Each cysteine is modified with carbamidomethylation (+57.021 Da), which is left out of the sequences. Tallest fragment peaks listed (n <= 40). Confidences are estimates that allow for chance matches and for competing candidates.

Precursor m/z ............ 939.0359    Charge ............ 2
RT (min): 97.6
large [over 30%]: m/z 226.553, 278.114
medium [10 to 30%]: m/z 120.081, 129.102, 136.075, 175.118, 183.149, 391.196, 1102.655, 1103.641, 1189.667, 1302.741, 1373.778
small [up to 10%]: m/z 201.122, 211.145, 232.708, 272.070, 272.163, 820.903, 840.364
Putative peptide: YNILALSPTITSTELLK
Estimated confidence: probable, 90%
Runners-up: -
Modifications: none
Molecular formula: C86H145N19O27
Calculated monoisotopic mass: 1876.0557 Da
Explained intensity: 48%
Bond coverage: 6 of 16
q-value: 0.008
Source protein: ABC-type branched-chain amino acid transport system, periplasmic component (Ferpe_0895, H9UBW4)
Residues: 92-108
Observed mass: 1876.057 Da
Ion assignments:
y10 1102.655
y11 1189.667
y12 1302.741
y13 1373.778
b2 278.114
b3 391.196
y1-18 129.102
int(LS) 201.122
immonium Y 136.075

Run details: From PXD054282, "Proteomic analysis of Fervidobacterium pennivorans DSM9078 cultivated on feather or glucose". Sample source (organism): Fervidobacterium pennivorans DSM 9078. Protease for the digest: trypsin. Spectra from Orbitrap Exploris 480.